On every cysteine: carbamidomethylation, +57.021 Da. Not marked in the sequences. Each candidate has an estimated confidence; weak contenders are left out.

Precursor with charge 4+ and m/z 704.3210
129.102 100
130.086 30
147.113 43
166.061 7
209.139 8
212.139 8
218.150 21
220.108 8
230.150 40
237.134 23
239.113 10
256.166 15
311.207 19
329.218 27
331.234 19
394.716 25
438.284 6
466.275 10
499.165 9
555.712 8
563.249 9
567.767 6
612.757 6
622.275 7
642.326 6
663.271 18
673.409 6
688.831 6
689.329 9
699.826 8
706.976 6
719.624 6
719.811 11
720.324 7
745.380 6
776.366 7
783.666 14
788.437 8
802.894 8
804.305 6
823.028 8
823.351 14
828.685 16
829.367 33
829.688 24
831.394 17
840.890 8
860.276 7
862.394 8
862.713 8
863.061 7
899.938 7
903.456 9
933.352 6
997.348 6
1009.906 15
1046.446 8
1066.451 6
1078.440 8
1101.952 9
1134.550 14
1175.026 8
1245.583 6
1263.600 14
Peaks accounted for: 147.113 = y_1 +K | 218.150 = y_2 +A | 331.234 = y_3 +L | 673.409 = y_6 +RAD | 788.437 = y_7 +D | 394.716 = y_7++ | 903.456 = y_8 +D | 567.767 = y_10++ +CA | 688.831 = y_12++ +LE | 745.380 = y_13++ +L | 802.894 = y_14++ +D | 831.394 = y_15++ +G | 899.938 = y_16++ +H | 706.976 = y_18+++ +CC | 783.666 = y_20+++ +TE | 829.367 = y_21+++ +H | 622.275 = y_21++++ | 862.394 = y_22+++ +V | 230.150 = b_2 +TK | 329.218 = b_3 +V | 466.275 = b_4 +H | 663.271 = b_11++ | 719.811 = b_12++ +L | 776.366 = b_13++ +L | 840.890 = b_14++ +E | 828.685 = b_21+++ | 129.102 = y_1-H2O | 130.086 = y_1-NH3 | 212.139 = b_2-H2O | 311.207 = b_3-H2O | 438.284 = a_4 | 699.826 = precursor-H2O++++ | 209.139 = int(VH-CO) | 237.134 = int(VH) | 239.113 = int(HT) | 689.329 = y_12++ isotope
Proposed peptide: TKVHTECCHGDLLECADDRADLAK (confidence 99%)
PTMs: only the fixed ones | Monoisotopic mass: 2813.2531 Da | Precursor mass error: +0.6 ppm | Cleavages seen: 17 of 23 | Species: Homo sapiens | Precursor neutral mass: 2813.255 Da

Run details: organism=Homo sapiens. Fragmentation used: HCD.